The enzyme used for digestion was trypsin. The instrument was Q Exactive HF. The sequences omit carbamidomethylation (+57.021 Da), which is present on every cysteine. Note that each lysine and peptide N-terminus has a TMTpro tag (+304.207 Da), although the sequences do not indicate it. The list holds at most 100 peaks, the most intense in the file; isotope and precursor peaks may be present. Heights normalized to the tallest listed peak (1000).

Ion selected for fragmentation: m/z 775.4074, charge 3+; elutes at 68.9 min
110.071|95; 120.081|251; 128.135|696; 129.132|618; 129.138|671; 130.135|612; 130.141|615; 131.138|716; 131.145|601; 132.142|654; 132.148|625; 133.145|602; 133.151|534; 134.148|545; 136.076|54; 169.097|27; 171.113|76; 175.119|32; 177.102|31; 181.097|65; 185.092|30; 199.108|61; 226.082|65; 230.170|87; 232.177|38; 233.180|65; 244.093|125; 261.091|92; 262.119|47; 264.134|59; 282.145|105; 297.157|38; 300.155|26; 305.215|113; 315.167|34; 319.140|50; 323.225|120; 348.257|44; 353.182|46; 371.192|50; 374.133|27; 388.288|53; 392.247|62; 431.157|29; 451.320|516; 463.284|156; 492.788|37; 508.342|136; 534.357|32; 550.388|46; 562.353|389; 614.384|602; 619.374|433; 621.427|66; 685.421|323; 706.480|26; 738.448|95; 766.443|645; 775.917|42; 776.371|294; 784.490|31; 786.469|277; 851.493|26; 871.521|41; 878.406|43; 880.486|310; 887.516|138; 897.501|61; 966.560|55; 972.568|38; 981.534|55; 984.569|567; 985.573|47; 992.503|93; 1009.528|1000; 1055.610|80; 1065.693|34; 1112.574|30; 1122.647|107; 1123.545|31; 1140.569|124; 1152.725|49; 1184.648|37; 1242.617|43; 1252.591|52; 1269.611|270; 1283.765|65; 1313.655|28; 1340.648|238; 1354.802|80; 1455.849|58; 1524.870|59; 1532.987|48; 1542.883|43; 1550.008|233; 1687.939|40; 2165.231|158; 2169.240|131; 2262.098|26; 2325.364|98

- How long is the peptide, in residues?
  16 residues in total.

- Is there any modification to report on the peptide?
  The answer is no.

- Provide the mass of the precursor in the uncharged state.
  Applying (m/z − 1.00728) × 3 yields 2323.200 Da.

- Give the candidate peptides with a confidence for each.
  SAVGFNEMEAPTTAYK [secure]

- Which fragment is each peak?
  imm(F) at 120.081; reporter at 128.135; reporter at 129.132; reporter at 129.138; reporter at 130.135; reporter at 130.141; reporter at 131.138; reporter at 131.145; reporter at 132.142; reporter at 132.148; reporter at 133.145; reporter at 133.151; reporter at 134.148; imm(Y) at 136.076; int. AP at 169.097; int. AV at 171.113; int. PT-H2O at 181.097; int. PT at 199.108; int. NE-H2O at 226.082; int. NE at 244.093; int. EM at 261.091; int. FN at 262.119; int. PTT-H2O at 282.145; int. PTT at 300.155; intact tag at 305.215; int. GFN at 319.140; int. APTT at 371.192; b1 at 392.247; y1 at 451.320; b2 at 463.284; y6^2 at 492.788; a3 at 534.357; b3 at 562.353; y2 at 614.384; b4 at 619.374; y3 at 685.421; a5 at 738.448; b5 at 766.443; y4 at 786.469; b6 at 880.486; y5 at 887.516; y6-H2O at 966.560; a7 at 981.534; y6 at 984.569; y6 13C at 985.573; b7-NH3 at 992.503; b7 at 1009.528; y7 at 1055.610; a8 at 1112.574; b8-NH3 at 1123.545; b8 at 1140.569; y8 at 1184.648; b9-NH3 at 1252.591; b9 at 1269.611; b10 at 1340.648

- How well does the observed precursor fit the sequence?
  Theory gives m/z 775.4078; the error is then -0.5 ppm.

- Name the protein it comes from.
  Hematopoietic lineage cell-specific protein (Hcls1, Q68FX4), residues 208 to 223.

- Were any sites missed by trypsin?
  There are none.